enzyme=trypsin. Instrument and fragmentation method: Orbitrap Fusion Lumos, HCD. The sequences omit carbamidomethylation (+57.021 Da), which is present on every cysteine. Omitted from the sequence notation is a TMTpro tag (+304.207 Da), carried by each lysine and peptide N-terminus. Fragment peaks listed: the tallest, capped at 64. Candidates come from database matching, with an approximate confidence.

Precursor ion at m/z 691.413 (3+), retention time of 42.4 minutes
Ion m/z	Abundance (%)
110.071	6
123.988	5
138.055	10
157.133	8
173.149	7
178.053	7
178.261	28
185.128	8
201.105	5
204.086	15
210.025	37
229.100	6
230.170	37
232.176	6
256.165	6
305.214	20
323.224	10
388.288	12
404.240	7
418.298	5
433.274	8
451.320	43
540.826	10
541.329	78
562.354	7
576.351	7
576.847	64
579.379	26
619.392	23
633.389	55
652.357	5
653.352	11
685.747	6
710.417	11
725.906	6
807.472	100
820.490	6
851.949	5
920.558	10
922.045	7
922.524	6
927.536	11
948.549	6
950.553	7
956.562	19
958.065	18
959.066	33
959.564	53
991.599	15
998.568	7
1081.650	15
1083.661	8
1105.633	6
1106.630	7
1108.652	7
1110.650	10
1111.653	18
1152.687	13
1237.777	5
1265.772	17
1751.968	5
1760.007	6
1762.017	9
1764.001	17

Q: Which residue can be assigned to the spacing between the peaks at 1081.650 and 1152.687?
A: The gap comes to 71.037. The residue that fits is alanine (A), residue mass 71.037.

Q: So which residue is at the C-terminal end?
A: Residue: lysine (K).

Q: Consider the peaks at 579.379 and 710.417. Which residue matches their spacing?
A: The residue matching the gap of 131.038 is methionine (M), residue mass 131.040.

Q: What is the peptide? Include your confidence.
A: QKTDALPMQK
Confidence: 90%
Not ruled out: -

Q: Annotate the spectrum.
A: 157.133 int. AL-CO; 185.128 int. AL; 201.105 int. PM-CO; 229.100 int. PM; 305.214 cleaved tag; 404.240 y4++; 433.274 b1; 451.320 y1; 541.329 b4++; 562.354 y2-NH3; 576.847 b5++; 579.379 y2; 633.389 b6++; 685.747 precursor-NH3+++; 710.417 y3; 807.472 y4; 820.490 y9++; 920.558 y5; 991.599 y6; 1081.650 b4; 1106.630 y7; 1152.687 b5; 1237.777 a6; 1265.772 b6

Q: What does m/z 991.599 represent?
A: The peak at m/z 991.599 belongs to y6, i.e. the last 6 residues (ALPMQK), charge 1+.

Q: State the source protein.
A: Metalloendopeptidase OMA1, mitochondrial (Oma1, Q9D8H7), residues 496 to 505.